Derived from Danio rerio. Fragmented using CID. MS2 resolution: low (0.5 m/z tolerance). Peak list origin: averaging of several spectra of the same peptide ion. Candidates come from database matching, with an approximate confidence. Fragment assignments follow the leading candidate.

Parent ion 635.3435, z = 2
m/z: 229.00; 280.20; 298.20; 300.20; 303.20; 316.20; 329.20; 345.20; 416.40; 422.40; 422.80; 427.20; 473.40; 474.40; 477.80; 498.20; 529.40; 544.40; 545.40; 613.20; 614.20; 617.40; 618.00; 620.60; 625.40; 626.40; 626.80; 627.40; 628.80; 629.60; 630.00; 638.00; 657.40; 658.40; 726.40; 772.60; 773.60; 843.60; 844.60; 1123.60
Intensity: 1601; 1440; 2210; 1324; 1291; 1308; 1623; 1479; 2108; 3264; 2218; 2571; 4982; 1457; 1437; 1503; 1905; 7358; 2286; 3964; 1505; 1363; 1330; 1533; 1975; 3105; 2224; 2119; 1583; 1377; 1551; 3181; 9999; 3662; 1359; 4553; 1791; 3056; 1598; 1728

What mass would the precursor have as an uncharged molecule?
The value is 1268.672 Da, the product of (m/z − 1.00728) and 2.

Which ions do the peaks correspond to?
y2 = 303.20 | y3 = 416.40 | y4 = 473.40 | y5 = 544.40 | y6 = 657.40 | y6++ = 329.20 | y7 = 772.60 | y8 = 843.60 | y8++ = 422.40 | b3 = 298.20 | b4 = 427.20 | b5 = 498.20 | b6 = 613.20 | b7 = 726.40 | b11 = 1123.60 | b3-H2O = 280.20 | parent-H2O++ = 626.40 | y4 M+1 = 474.40 | y5 M+1 = 545.40 | b6 M+1 = 614.20 | y6 M+1 = 658.40 | y7 M+1 = 773.60 | y8 M+1 = 844.60

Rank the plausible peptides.
Q[Gln->pyro-Glu]SVEADIAGLRK 0.99

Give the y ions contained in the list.
y2, y3, y4, y5, y6, y7 and y8.